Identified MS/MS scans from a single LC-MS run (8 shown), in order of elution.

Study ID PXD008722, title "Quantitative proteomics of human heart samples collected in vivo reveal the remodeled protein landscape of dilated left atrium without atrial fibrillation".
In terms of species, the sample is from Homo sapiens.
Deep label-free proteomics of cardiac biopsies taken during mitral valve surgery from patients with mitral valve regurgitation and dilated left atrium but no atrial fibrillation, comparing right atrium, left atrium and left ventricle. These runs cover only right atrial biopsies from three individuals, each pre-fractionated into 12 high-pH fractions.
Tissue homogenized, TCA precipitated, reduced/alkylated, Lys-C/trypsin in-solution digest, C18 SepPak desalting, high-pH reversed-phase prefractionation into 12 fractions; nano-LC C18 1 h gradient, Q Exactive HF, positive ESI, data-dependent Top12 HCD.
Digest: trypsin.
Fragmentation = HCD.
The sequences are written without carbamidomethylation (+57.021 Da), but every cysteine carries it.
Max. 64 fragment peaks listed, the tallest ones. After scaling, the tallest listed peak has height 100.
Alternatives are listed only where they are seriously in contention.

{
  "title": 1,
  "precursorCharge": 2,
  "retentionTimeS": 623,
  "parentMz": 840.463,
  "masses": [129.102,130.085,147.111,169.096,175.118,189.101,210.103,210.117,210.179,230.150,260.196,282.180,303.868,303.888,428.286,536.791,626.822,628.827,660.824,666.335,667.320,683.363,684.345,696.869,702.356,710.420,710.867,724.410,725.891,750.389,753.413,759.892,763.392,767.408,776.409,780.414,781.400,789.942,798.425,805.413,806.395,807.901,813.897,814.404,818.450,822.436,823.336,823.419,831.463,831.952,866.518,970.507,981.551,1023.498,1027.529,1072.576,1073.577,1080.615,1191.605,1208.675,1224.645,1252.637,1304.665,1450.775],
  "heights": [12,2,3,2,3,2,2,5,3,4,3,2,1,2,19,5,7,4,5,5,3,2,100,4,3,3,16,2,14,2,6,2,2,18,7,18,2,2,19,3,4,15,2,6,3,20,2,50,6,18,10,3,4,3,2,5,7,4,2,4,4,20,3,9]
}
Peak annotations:
y1 +K: 147.11
y2 +L: 260.20
y4 +PA: 428.29
y7 +GPQ: 710.42
y8 +R: 866.52
y9 +D: 981.55
y10 +V: 1080.62
y11 +Q: 1208.68
y14 +GGQ: 1450.78
y14++: 725.89
y15++ +K: 789.94
b2 +TK: 230.15
b8: 814.40
b9 +R: 970.51
b10 +G: 1027.53
b12 +PQ: 1252.64
b12++: 626.82
b14++ +PA: 710.87
b15++ +L: 767.41
y1-H2O: 129.10
y1-NH3: 130.09
b14-NH3++: 702.36
a12: 1224.65
parent-H2O++: 831.46
parent-NH3++: 831.95
int(PAL): 282.18
Candidates:
  TKGGQQVDRGPQPALK | almost certain, 99%

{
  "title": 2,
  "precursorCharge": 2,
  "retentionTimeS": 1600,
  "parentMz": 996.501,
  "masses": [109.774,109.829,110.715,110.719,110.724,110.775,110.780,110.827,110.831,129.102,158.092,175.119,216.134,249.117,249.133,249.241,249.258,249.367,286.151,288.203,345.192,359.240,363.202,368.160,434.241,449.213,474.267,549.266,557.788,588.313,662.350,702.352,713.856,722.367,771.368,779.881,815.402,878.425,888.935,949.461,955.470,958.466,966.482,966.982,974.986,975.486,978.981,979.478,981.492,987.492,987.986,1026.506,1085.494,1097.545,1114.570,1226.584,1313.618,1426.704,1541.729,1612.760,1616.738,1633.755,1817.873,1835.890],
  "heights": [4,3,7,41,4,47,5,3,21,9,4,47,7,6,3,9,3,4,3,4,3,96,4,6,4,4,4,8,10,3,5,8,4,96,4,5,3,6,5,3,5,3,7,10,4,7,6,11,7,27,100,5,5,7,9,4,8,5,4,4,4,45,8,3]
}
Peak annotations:
y1 +R: 175.12
y2 +L: 288.20
y3 +A: 359.24
y4 +D: 474.27
y5 +N: 588.31
y6 +N: 702.35
y10: 1114.57
y10++: 557.79
y13++ +LSE: 722.37
y14++ +D: 779.88
y15++ +A: 815.40
y16++ +F: 888.94
b2 +SK: 216.13
b3 +F: 363.20
b4 +A: 434.24
b5 +D: 549.27
b6 +L: 662.35
b8 +SE: 878.43
b9 +A: 949.46
b15: 1633.76
b17 +AL: 1817.87
y1-NH3: 158.09
y8-NH3: 955.47
y9-NH3: 1026.51
y10-NH3: 1097.55
y11-NH3: 1226.58
y12-NH3: 1313.62
y13-NH3: 1426.70
y13-NH3++: 713.86
y14-NH3: 1541.73
y14-NH3++: 771.37
y15-NH3: 1612.76
b3-H2O: 345.19
b15-NH3: 1616.74
parent-H2O++: 987.49
parent-NH3++: 987.99
Candidates:
  SKFADLSEAANRNNDALR | almost certain, 99%

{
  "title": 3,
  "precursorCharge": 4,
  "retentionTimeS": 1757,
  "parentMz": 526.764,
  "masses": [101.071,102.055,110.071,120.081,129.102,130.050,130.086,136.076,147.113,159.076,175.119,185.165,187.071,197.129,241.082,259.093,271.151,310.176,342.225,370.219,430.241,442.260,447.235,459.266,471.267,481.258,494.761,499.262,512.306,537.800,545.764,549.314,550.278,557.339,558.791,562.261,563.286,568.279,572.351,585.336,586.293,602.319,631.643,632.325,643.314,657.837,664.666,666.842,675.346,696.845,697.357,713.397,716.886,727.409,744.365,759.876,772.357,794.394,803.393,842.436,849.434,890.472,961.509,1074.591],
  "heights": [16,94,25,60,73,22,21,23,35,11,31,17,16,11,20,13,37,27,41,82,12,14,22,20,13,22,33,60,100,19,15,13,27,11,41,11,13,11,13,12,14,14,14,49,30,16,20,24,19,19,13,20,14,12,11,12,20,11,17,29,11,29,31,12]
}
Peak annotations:
y1 +K: 147.11
y2 +Y: 310.18
y3 +H: 447.24
y4 +D: 562.26
y5 +L: 675.35
y7 +SK: 890.47
y8 +A: 961.51
y8++: 481.26
y9 +L: 1074.59
y9++: 537.80
y10++ +E: 602.32
y11++ +E: 666.84
y13++ +GE: 759.88
y14++ +S: 803.39
b2 +RN: 271.15
b3 +V: 370.22
b4 +E: 499.26
b5 +S: 586.29
b6 +G: 643.31
b7 +E: 772.36
y1-H2O: 129.10
y1-NH3: 130.09
y11-H2O++: 657.84
b5-H2O: 568.28
a3: 342.23
a4: 471.27
a7: 744.37
int(AS): 159.08
int(GE): 187.07
int(EE-H2O): 241.08
int(EE): 259.09
imm. E: 102.06
imm. H: 110.07
imm. Y: 136.08
Candidates:
  RNVESGEEELASKLDHYK | almost certain, 99%

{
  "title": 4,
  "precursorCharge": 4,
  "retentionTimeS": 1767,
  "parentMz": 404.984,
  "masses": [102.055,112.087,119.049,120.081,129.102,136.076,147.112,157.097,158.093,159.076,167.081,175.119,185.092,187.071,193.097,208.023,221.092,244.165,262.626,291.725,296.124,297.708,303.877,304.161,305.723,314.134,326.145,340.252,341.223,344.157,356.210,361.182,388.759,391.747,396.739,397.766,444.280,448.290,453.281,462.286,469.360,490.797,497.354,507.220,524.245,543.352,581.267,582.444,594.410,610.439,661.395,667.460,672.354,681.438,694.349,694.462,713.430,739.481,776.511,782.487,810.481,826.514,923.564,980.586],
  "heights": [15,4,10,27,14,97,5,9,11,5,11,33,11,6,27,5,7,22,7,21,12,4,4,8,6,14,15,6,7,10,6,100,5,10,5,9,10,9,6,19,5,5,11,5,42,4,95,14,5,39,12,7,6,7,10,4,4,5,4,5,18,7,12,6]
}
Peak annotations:
y1 +R: 175.12
y2 +E: 304.16
y3 +G: 361.18
y4 +Y: 524.25
y4++: 262.63
y5 +G: 581.27
y6 +L: 694.35
b4: 497.35
b5 +I: 610.44
b5++: 305.72
b7++ +PS: 397.77
b8 +E: 923.56
b8++: 462.29
y1-NH3: 158.09
y3-NH3: 344.16
y4-NH3: 507.22
b7-H2O: 776.51
b7-H2O++: 388.76
b8-H2O++: 453.28
a4: 469.36
a5: 582.44
int(PS-CO): 157.10
int(GE-CO): 159.08
int(PS-H2O): 167.08
int(PS): 185.09
int(GE): 187.07
int(GY-CO): 193.10
int(GY): 221.09
int(PSE-H2O): 296.12
int(PSE): 314.13
imm. E: 102.06
imm. R-NH3: 112.09
imm. Y: 136.08
Candidates:
  RKLVIPSELGYGER | almost certain, 99%

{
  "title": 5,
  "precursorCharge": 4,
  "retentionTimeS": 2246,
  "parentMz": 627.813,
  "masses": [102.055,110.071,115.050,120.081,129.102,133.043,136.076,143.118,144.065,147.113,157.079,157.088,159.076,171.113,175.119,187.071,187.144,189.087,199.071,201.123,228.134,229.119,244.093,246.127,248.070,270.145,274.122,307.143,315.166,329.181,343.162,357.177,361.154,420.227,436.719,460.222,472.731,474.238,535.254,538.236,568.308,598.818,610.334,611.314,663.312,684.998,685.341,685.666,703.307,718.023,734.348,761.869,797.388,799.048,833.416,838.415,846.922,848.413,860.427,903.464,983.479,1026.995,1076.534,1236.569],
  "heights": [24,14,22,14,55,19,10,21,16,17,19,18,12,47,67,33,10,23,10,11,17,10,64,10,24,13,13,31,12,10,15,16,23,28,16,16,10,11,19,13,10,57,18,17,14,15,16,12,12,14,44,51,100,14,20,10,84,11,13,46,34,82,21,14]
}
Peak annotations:
y1 +K: 147.11
y2 +C: 307.14
y3 +L: 420.23
y4 +D: 535.25
y5 +Q: 663.31
y6 +A: 734.35
y7 +V: 833.42
y9 +DK: 1076.53
y10 +C: 1236.57
y13++ +GTK: 761.87
y14++ +A: 797.39
y15++ +V: 846.92
y16++ +L: 903.46
y17++ +C: 983.48
y18++ +S: 1027.00
y18+++: 685.00
y19+++ +V: 718.02
y22+++ +GGE: 799.05
b2 +LG: 171.11
b3 +G: 228.13
b4 +E: 357.18
b7 +VSC: 703.31
b16++: 838.42
y1-H2O: 129.10
a2: 143.12
a4: 329.18
int(GG): 115.05
int(GT): 159.08
int(GE): 187.07
int(EV-CO): 201.12
int(EV): 229.12
int(QD): 244.09
int(CL-CO): 246.13
int(SC): 248.07
int(CL): 274.12
int(GGEV): 343.16
int(SCL): 361.15
int(VSCL): 460.22
imm. E: 102.06
imm. C(cam): 133.04
Candidates:
  LGGEVSCLVAGTKCDKVAQDLCK | almost certain, 99%

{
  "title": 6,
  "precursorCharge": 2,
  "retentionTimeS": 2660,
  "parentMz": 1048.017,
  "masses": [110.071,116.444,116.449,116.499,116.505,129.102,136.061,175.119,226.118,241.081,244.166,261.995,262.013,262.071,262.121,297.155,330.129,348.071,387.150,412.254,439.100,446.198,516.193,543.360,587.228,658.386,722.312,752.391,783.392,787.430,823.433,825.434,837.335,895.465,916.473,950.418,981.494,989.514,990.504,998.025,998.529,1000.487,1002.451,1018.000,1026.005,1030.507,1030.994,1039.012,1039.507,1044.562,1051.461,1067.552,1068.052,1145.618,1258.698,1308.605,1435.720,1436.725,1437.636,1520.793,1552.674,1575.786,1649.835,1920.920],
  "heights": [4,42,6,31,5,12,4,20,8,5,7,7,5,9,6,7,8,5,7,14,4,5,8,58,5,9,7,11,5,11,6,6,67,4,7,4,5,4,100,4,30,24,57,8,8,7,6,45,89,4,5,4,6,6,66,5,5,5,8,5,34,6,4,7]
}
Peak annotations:
y1 +R: 175.12
y5: 543.36
y6 +D: 658.39
y7 +E: 787.43
y8 +E: 916.47
y9 +K: 1044.56
y10 +T: 1145.62
y11 +L: 1258.70
y13 +FD: 1520.79
y14 +E: 1649.84
y17++ +SSR: 990.50
b4: 446.20
b6 +EF: 722.31
b7 +D: 837.34
b8 +L: 950.42
b9 +T: 1051.46
b11 +KE: 1308.61
b12 +E: 1437.64
b13 +D: 1552.67
b17: 1920.92
y13-NH3++: 752.39
y17-H2O++: 981.49
parent-H2O++: 1039.01
parent-NH3++: 1039.51
Candidates:
  DSSREFDLTKEEDLAALR | almost certain, 99%

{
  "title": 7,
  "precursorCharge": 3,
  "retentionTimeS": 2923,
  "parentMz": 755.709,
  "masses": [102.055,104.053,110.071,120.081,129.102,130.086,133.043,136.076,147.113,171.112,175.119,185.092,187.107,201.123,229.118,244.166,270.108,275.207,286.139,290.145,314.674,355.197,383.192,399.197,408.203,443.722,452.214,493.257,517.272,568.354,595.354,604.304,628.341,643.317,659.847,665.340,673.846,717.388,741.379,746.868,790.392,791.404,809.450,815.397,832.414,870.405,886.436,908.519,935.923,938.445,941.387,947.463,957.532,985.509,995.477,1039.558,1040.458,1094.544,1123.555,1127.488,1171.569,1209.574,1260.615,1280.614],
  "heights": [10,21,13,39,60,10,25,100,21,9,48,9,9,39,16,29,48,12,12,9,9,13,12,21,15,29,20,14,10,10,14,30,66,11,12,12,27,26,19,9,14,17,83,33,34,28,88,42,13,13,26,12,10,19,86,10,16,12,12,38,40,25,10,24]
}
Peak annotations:
y1 +R: 175.12
y2 +D: 290.15
y4 +NI: 517.27
y5 +S: 604.30
y6 +I: 717.39
y7 +D: 832.41
y8 +Y: 995.48
y9 +V: 1094.54
y10 +D: 1209.57
y11 +A: 1280.61
y18++: 947.46
b7: 643.32
b9 +TA: 815.40
b9++: 408.20
b10 +A: 886.44
b10++: 443.72
b11 +V: 985.51
b11++: 493.26
b13 +AD: 1171.57
b9-H2O++: 399.20
int(AV): 171.11
int(IS): 201.12
int(DI): 229.12
int(VAD): 286.14
imm. Y: 136.08
Candidates:
  RGTGGVDTAAVADVYDISNIDR | almost certain, 99%

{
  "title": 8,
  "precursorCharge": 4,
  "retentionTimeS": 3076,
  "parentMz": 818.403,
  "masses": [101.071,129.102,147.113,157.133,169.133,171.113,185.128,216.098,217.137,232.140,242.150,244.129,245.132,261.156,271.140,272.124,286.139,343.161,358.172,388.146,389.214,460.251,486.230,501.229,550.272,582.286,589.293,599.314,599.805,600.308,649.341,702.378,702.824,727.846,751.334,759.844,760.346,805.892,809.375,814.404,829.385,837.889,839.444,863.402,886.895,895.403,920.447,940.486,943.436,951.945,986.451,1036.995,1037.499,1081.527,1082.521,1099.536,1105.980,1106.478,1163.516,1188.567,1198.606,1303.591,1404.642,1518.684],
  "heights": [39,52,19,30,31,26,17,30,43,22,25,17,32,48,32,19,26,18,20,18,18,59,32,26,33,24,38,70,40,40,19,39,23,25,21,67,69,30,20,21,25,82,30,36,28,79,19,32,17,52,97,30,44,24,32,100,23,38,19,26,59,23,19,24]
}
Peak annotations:
y1 +K: 147.11
y2 +N: 261.16
y3 +Q: 389.21
y4 +A: 460.25
y5 +E: 589.29
y6 +L: 702.38
y7 +H: 839.44
y8 +T: 940.49
y10 +TM[Oxidation]: 1188.57
y11 +D: 1303.59
y12 +T: 1404.64
y12++: 702.82
y13 +N: 1518.68
y13++: 759.84
y14++ +V: 809.38
y15++ +G: 837.89
y16++ +D: 895.40
y17++ +I: 951.95
y19++ +VA: 1037.00
b3 +AAQ: 271.14
b4 +S: 358.17
b5 +Q: 486.23
b6 +L: 599.31
b8 +SQ: 814.40
b10 +GD: 986.45
b11 +L: 1099.54
b12 +V: 1198.61
y1-H2O: 129.10
y2-NH3: 244.13
y13-CH4SO++: 727.85
y13-NH3++: 751.33
y15-CH4SO++: 805.89
y16-CH4SO++: 863.40
y16-NH3++: 886.90
y17-NH3++: 943.44
b6-NH3: 582.29
b11-H2O: 1081.53
int(AI-CO): 157.13
int(VA): 171.11
int(AI): 185.13
int(QS): 216.10
int(QL): 242.15
int(DGV): 272.12
int(GDL): 286.14
int(SQGD): 388.15
imm. Q: 101.07
y13++ isotope: 760.35
y19++ isotope: 1037.50
b11-H2O isotope: 1082.52
Candidates:
  AAQSQLSQGDLVVAIDGVNTDTM[Oxidation]THLEAQNK | almost certain, 99%